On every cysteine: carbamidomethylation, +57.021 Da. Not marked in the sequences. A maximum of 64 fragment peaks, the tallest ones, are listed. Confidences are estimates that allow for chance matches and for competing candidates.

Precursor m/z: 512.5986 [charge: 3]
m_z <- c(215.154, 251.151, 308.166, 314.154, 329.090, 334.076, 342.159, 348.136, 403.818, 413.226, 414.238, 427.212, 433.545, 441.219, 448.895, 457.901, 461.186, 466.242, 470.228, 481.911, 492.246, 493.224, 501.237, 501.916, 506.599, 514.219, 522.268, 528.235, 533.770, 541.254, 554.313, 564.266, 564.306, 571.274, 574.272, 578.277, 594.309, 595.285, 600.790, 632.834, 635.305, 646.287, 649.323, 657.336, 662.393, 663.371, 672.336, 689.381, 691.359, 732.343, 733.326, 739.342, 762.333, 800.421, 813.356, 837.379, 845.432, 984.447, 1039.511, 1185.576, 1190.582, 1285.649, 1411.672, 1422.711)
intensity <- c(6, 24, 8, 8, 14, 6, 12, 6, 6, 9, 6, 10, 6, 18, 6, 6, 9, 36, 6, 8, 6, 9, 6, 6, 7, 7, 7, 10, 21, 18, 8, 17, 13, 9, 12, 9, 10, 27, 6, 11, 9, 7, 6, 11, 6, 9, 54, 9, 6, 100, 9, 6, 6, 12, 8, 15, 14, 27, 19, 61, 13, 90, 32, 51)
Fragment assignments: 466.242 [y4], 595.285 [y5 +E], 732.343 [y6 +H], 845.432 [y7 +I], 1039.511 [y9 +GH], 1285.649 [y11 +VF], 1422.711 [y12 +H], 251.151 [b2 +LH], 554.313 [b5 +VFG], 672.336 [b12-18^2], 506.599 [precursor-18^3], 342.159 [internal FGH]
Best match: LHVFGHIHEAYGR (confident, 99%)
Molecular formula: C71H102N22O17
Theoretical neutral mass: 1534.7793 Da
Precursor mass error: -3.5 ppm
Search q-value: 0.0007
Order not shown by the fragments: V3-F4, A10-R13

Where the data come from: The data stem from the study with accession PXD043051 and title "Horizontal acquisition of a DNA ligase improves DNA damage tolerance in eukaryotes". Sample: Adineta vaga. The protein sample was treated with trypsin for digestion. What were the spectra measured on? timsTOF Pro.